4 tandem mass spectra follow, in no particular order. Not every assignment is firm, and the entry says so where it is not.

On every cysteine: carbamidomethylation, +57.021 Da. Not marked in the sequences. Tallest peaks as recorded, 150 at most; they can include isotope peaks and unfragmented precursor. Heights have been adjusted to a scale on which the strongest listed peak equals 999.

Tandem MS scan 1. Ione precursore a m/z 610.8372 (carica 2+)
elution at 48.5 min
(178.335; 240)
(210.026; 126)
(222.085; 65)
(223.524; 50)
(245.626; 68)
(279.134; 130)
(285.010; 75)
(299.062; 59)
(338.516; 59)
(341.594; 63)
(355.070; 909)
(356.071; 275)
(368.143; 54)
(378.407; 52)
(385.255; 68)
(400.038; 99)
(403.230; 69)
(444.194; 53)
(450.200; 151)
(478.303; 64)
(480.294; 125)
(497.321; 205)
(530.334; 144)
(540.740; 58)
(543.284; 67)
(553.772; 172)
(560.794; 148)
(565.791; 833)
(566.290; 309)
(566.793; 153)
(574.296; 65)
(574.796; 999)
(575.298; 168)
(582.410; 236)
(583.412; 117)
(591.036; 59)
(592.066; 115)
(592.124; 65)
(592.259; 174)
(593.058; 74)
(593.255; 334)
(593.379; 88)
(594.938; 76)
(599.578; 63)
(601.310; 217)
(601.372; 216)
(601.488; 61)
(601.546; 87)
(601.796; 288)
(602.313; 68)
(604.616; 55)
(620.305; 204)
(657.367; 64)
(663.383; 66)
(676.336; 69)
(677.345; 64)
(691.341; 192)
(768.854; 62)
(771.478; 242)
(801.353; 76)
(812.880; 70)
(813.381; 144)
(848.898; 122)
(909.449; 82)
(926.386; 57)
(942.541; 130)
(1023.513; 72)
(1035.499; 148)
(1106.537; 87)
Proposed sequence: VVIFAAGIGNPY [fair, 80%] / other [speculative, 20%]
Identified fragments: b8 (771.48); b6 (601.37); y6 (620.31); y7 (691.34); y4 (450.20); b5 (530.33); y2 (279.13); b10 (942.54); y9 (909.45)

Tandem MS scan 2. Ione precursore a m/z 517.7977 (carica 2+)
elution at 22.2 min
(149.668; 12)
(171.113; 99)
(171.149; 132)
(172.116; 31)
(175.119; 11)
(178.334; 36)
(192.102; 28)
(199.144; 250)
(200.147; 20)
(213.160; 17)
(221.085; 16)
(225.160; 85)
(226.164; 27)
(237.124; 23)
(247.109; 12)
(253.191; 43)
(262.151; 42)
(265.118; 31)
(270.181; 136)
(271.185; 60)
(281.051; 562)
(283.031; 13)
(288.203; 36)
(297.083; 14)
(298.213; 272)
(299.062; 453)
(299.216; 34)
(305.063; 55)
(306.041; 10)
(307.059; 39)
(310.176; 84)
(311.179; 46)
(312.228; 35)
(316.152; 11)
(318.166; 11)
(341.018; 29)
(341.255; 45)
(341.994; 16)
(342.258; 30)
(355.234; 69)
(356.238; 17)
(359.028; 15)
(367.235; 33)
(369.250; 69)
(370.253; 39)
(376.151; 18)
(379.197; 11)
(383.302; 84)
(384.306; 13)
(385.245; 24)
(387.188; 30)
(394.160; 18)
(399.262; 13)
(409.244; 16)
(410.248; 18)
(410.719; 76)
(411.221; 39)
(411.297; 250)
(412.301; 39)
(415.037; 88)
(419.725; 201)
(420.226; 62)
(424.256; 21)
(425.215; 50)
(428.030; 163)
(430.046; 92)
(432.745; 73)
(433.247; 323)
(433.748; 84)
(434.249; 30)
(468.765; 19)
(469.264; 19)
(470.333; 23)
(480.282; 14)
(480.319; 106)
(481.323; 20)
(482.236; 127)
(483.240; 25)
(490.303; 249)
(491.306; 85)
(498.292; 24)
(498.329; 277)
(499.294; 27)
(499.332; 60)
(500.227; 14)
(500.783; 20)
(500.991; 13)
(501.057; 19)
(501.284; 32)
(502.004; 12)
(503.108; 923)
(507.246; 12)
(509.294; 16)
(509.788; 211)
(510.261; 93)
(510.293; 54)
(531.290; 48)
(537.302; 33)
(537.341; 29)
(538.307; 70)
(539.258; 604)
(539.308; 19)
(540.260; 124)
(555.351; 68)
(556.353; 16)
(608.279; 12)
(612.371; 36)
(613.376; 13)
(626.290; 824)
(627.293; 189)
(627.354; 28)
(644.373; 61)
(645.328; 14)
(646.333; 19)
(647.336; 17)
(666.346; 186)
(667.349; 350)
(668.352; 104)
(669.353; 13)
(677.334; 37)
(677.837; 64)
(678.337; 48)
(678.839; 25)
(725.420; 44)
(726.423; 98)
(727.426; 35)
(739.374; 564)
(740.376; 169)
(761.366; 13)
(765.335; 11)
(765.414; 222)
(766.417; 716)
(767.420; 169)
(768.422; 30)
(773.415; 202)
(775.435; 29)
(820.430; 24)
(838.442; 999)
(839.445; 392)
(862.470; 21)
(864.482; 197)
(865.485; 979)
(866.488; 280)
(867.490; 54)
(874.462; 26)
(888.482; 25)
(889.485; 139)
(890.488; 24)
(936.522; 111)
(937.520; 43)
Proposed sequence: VAVVEQVYK [good, 90%]
Identified fragments: y6 (765.41); y7 (864.48); y5 (666.35); b3 (270.18); b2 (171.11); y2 (310.18); y7²⁺ (432.75); b4 (369.25); b3+i (271.19); a4 (341.26); b7 (725.42); y4 (537.30); b2+i (172.12); b8 (888.48); b5 (498.29); y3 (409.24); b5-H2O (480.28)

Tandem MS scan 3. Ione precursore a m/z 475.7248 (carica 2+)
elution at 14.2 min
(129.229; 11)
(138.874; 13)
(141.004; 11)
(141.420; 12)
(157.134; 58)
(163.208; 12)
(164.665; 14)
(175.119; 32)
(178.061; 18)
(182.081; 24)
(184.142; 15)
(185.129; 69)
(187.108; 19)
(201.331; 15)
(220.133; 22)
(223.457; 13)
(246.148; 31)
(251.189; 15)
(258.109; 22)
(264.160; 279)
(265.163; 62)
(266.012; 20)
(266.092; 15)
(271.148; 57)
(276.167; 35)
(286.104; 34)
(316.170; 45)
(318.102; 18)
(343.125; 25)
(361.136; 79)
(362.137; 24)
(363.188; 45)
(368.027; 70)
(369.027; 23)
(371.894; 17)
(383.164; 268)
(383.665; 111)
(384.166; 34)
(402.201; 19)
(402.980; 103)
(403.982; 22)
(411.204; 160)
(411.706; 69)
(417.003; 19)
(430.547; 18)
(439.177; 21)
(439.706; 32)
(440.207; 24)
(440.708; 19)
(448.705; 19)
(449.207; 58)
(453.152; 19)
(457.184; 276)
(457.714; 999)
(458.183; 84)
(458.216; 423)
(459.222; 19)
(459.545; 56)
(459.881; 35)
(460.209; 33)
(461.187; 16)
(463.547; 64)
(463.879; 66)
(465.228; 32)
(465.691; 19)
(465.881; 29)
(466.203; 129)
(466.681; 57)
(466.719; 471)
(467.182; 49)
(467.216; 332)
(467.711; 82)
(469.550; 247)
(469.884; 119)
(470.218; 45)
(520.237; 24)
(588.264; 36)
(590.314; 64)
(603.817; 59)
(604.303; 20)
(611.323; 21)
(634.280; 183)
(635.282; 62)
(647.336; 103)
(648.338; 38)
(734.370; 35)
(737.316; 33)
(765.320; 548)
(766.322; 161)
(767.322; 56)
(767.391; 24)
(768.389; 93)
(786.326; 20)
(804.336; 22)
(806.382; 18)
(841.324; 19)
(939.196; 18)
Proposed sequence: ALMNDETR via the M+1 peak [firm, 99%]
Identified fragments: y6 (765.32); y6²⁺ (383.16); y5 (634.28); y6+i (766.32); y6²⁺+i (383.67); b2 (185.13); y5+i (635.28); a2 (157.13); y6+2i (767.32); b3 (316.17); y2 (276.17); y6²⁺+2i (384.17); y7²⁺ (439.71); y1 (175.12); y7²⁺+i (440.21); y4 (520.24); y7²⁺+2i (440.71)

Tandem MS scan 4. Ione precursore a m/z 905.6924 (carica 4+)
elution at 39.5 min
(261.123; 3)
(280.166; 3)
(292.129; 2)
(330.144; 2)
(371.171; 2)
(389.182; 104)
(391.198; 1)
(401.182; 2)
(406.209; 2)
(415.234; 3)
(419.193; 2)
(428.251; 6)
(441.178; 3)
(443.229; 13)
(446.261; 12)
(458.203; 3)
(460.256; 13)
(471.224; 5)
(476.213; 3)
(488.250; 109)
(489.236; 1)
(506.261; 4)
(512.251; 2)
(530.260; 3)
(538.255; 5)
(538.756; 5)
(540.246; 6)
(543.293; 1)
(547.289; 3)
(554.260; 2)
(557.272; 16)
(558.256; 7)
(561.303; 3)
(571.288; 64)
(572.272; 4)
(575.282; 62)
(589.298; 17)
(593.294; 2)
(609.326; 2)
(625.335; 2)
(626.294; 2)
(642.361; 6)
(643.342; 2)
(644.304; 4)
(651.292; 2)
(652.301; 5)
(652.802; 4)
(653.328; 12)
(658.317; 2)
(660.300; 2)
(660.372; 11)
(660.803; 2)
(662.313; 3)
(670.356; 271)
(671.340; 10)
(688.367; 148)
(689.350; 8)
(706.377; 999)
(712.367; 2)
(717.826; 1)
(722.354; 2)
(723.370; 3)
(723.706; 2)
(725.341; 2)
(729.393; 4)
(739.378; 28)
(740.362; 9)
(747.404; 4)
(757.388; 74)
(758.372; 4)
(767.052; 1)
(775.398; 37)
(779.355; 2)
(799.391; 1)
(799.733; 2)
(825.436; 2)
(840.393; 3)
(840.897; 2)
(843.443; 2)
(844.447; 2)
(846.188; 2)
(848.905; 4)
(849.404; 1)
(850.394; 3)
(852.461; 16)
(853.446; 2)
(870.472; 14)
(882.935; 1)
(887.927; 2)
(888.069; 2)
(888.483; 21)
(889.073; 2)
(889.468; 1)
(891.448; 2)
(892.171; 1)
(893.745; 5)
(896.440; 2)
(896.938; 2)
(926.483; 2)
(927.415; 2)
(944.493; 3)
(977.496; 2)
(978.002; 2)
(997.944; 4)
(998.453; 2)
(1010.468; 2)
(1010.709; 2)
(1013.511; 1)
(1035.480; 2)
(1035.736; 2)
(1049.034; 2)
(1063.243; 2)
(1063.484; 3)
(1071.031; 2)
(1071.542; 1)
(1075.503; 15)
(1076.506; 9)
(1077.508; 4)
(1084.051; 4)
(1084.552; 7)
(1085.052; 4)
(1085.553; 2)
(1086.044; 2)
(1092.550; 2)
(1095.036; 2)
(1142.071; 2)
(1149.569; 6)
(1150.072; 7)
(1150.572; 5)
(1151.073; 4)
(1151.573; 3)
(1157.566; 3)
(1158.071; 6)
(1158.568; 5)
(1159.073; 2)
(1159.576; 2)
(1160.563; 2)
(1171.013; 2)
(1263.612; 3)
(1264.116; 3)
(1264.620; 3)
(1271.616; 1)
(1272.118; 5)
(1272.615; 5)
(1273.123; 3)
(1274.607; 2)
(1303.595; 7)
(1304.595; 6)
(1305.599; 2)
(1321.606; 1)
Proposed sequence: EKETEIITPQISQMPVEAAAMPM[+15.9949]PQAQSTDSNK via the M+3 peak [speculative, 20%] / EKETEIITPQISQMPVEAAAM[+15.9949]PMPQAQSTDSNK via the M+3 peak [speculative, 15%] / EKETEIITPQISQM[+15.9949]PVEAAAMPMPQAQSTDSNK via the M+3 peak [speculative, 10%] / other [tentative, 55%]
Identified fragments (top candidate): y10 (1075.50); y10+i (1076.51); b21²⁺+i (1150.07); b20²⁺+i (1084.55); b21²⁺ (1149.57); y10²⁺ (538.26); b21²⁺+2i (1150.57); y10²⁺+i (538.76); b23²⁺+2i (1272.62); y6+i (652.30); b23²⁺+i (1272.12); b20²⁺ (1084.05); y10+2i (1077.51); b20²⁺+2i (1085.05); b21²⁺+3i (1151.07); y8 (850.39); b23²⁺+3i (1273.12); b8 (944.49); y12²⁺ (660.30); y12²⁺+i (660.80); y6 (651.29); b7 (843.44); b7+i (844.45); b7-H2O (825.44); b20²⁺+3i (1085.55); b17²⁺+i (978.00); y7 (779.36); b8-H2O (926.48); b17²⁺ (977.50); b23²⁺ (1271.62)

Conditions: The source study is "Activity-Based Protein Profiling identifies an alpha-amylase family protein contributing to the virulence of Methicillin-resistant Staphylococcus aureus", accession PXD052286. The specimen is from Staphylococcus aureus. Live cells labelled with biotinylated probes (2 µM) or DMSO, lysed in RIPA, streptavidin enrichment, on-bead trypsin digestion, C18 cleanup; nanoLC C18 60 min gradient, Orbitrap Exploris 480 DDA Top20; Proteome Discoverer 2.5. The proteins had been digested by trypsin. Fragmentation: CID.